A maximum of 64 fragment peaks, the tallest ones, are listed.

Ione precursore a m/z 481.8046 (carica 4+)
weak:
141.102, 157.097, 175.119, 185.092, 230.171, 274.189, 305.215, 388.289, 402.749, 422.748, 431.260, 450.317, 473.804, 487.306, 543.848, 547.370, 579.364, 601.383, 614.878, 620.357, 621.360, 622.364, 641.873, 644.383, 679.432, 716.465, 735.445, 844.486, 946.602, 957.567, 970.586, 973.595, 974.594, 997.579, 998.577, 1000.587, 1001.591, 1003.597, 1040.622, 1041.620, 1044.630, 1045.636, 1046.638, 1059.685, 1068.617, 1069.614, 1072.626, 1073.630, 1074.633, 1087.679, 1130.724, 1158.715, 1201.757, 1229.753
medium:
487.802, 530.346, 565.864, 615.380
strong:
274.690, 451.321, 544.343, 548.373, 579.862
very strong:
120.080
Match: [TMTpro]-TRIEGLLAAFPK[TMTpro] (confidence 0.99)
Mods: a TMTpro tag on the N-terminus and a TMTpro tag on K12
Molecular formula: C77[13C]14H152N18[15N]4O22
Error: +4.7 ppm
Share of listed intensity explained: 78%
Stretches of unproven order: T1-E4
Assigned peaks: imm(F) = 120.080 | y2++ = 274.690 | tag ion = 305.215 | b4++ = 402.749 | b5-NH3++ = 422.748 | b5++ = 431.260 | y1 = 451.321 | b6++ = 487.802 | b7++ = 544.343 | y2 = 548.373 | b8++ = 579.862 | b9++ = 615.380 | b5-NH3 = 844.486 | a6 = 946.602 | b6-NH3 = 957.567 | b6 = 974.594 | a7 = 1059.685 | b7 = 1087.679 | a8 = 1130.724 | b8 = 1158.715 | a9 = 1201.757 | b9 = 1229.753

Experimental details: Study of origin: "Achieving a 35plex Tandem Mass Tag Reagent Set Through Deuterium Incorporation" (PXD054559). The specimen is from Homo sapiens. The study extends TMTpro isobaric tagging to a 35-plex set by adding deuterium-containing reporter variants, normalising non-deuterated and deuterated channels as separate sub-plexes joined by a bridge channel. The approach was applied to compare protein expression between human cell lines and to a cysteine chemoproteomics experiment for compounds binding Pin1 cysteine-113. Recorded for this sample: material: cells. The digest was prepared with trypsin. Ions fragmented via HCD.